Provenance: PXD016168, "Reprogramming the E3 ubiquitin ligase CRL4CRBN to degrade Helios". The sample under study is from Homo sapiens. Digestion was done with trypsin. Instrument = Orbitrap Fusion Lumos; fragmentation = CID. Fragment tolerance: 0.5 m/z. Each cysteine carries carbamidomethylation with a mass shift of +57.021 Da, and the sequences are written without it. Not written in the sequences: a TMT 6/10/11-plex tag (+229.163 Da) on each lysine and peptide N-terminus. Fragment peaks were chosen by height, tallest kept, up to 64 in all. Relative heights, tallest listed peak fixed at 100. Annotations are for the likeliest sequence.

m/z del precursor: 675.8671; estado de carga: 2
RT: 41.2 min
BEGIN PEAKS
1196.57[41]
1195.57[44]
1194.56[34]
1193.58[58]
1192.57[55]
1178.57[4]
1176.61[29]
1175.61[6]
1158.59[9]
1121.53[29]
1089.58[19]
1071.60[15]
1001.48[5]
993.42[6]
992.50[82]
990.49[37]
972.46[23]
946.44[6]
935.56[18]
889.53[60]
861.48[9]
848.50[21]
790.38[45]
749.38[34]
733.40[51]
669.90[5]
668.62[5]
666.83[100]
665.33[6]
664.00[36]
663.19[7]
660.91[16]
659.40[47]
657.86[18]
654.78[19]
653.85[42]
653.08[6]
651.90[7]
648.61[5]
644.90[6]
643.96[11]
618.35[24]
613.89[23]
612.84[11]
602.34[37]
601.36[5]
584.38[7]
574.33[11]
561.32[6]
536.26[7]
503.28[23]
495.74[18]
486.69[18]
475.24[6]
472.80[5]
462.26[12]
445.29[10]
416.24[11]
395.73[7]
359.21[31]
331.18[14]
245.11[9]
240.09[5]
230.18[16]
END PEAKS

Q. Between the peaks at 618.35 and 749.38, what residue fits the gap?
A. The spacing comes out at 131.03. That corresponds to methionine (M), residue mass 131.04.

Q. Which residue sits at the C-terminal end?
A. That is arginine (R).

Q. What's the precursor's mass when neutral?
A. The m/z less the proton mass (1.00728), all multiplied by 2, is 1349.720 Da.

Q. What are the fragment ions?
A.
245.11  y2-NH3
331.18  a1
359.21  b1
416.24  b2
445.29  y4-NH3
462.26  y4
475.24  a3
503.28  b3
561.32  y5
574.33  a4
584.38  b4-H2O
601.36  y6-NH3
602.34  b4
618.35  y6
666.83  p-H2O^2
733.40  b5
749.38  y7
790.38  b6
848.50  y8
861.48  a7
889.53  b7
935.56  y9
972.46  b8-H2O
990.49  b8
992.50  y10
993.42  y10+i
1071.60  b9-H2O
1089.58  b9
1158.59  b10-H2O
1176.61  b10

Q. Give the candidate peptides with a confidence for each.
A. EGSVMGVTVSR
Posterior probability: 99%

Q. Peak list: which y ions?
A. y4, y5, y6, y7, y8, y9 and y10.

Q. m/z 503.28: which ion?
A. You are looking at b3 at m/z 503.28, which corresponds to the first 3 residues (EGS), charge 1+.